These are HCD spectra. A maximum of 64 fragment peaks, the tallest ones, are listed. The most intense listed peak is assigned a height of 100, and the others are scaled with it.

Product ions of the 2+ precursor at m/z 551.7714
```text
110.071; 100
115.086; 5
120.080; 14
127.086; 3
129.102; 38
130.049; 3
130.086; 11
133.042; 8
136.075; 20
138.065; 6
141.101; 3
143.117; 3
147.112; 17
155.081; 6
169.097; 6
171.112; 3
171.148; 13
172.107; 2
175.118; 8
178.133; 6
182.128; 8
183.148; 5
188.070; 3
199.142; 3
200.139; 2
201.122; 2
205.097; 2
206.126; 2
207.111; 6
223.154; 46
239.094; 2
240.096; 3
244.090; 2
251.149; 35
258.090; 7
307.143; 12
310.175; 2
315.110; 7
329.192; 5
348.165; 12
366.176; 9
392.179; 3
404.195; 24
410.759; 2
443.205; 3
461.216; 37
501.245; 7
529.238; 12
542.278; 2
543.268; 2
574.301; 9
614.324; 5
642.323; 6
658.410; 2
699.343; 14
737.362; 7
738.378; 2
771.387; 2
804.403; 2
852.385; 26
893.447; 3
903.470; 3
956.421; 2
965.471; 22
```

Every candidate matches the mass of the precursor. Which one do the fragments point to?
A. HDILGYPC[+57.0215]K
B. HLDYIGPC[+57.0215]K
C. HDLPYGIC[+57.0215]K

B fits best.

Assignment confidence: 99%
Fragment annotation:
m/z 110.071: immonium H
m/z 223.154: a2
m/z 129.102: y1-H2O
m/z 461.216: y4
m/z 251.149: b2
m/z 852.385: y7
m/z 404.195: y3
m/z 965.471: y8
m/z 136.075: immonium Y
m/z 147.112: y1
m/z 699.343: b6
m/z 307.143: y2
m/z 348.165: b3-H2O
m/z 529.238: b4
m/z 130.086: y1-NH3
m/z 574.301: y5
m/z 366.176: b3
m/z 133.042: immonium C(cam)
m/z 258.090: PC[+57.0215] internal
m/z 315.110: GPC[+57.0215] internal
m/z 501.245: a4
m/z 737.362: y6
m/z 642.323: b5
m/z 155.081: GP internal
m/z 614.324: a5
m/z 143.117: IG-CO internal
m/z 392.179: LDY internal
m/z 127.086: GP-CO internal
m/z 443.205: y4-H2O
m/z 171.112: IG internal
m/z 956.421: b8